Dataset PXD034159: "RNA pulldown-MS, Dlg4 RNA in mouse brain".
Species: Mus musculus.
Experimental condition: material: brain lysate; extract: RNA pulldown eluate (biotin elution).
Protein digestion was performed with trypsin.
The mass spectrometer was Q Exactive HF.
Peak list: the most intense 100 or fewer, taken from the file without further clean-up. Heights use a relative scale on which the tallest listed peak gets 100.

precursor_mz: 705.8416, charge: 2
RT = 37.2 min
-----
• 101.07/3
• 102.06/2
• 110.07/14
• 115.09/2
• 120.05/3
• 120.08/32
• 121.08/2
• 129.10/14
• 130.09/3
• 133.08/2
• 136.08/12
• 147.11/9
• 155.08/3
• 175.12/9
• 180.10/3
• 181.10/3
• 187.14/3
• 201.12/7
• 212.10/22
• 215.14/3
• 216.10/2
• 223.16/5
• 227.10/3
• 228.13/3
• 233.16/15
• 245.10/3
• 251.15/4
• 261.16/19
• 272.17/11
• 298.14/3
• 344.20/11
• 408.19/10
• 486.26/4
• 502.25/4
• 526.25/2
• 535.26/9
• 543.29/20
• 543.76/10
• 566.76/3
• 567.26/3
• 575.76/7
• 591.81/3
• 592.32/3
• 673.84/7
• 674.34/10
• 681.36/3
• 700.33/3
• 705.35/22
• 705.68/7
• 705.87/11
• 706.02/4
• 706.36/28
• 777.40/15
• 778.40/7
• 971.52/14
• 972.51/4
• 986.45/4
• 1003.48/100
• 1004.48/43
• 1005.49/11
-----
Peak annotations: 175.12 (y(1)) | 272.17 (y(2)) | 543.29 (y(5)) | 777.40 (y(7)) | 1003.48 (y(9)) | 502.25 (y(9)^2) | 575.76 (y(10)^2) | 261.16 (b(2)) | 408.19 (b(3)) | 526.25 (y(5)-NH3) | 986.45 (y(9)-NH3) | 543.76 (y(10)-CH4SO^2) | 566.76 (y(10)-H2O^2) | 344.20 (b(3)-CH4SO) | 233.16 (a(2)) | 673.84 (precursor-CH4SO^2) | 227.10 (int(PE)) | 245.10 (int(M[Oxidation]P)) | 298.14 (int(PEA)) | 102.06 (imm. E) | 120.08 (imm. F) | 136.08 (imm. Y) | 121.08 (imm. F M+1) | 567.26 (y(10)-H2O^2 M+1) | 674.34 (precursor-CH4SO^2 M+1) | 778.40 (y(7) M+1) | 1004.48 (y(9) M+1) | 1005.49 (y(9) M+2)
Interpretation: FLM[Oxidation]PEAYPSSPR
Match probability: 99%
Competing matches: nothing close
Modifications: oxidation on M3
Formula: C64H95N15O19S
Monoisotopic mass: 1409.6649 Da
Intensity explained: 63%
Bonds covered: 6 of 11
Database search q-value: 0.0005
Source protein: Signal-induced proliferation-associated 1-like protein 1 (Sipa1l1, Q8C0T5)
Residues: 153-164
Species: Mus musculus